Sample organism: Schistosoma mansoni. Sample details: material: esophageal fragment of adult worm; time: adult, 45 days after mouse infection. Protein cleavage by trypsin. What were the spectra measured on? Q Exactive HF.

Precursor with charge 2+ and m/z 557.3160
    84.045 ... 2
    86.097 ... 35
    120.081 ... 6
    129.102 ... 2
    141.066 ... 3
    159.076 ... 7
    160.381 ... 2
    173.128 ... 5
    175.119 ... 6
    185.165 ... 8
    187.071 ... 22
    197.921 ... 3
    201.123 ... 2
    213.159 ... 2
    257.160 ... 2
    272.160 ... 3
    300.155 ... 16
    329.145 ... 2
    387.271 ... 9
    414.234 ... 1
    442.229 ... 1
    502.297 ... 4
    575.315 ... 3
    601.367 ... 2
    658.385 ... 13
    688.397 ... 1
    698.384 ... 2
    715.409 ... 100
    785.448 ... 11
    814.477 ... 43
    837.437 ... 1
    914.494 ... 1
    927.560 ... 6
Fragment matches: 84.045 E-H2O immonium | 86.097 L/I immonium | 159.076 a2 | 175.119 y1 | 185.165 internal LV-CO | 187.071 b2 | 213.159 internal LV | 257.160 y2-NH3 | 272.160 a3 | 300.155 b3 | 329.145 internal GGVD | 387.271 y3 | 502.297 y4 | 601.367 y5 | 658.385 y6 | 698.384 y7-NH3 | 715.409 y7 | 814.477 y8 | 927.560 y9
First choice: GELVGGVDIVR
Estimated confidence: 99%
Formula: C48H84N14O16; Theoretical neutral mass: 1112.6190 Da; Error: -1.4 ppm; Explained intensity: 87%; Cleavages seen: 8 of 10; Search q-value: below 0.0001; Source protein: Putative glutaredoxin, grx (G4V9X6); Taxon: Schistosoma mansoni; Observed mass: 1112.617 Da; Stretches of unproven order: G1-E2, I9-V10
Probable second peptide in the scan: SLEPLAESLR (2+, m/z 557.81): 201.123 b2 | 575.315 y5 | 688.397 y6 | 785.448 y7 | 914.494 y8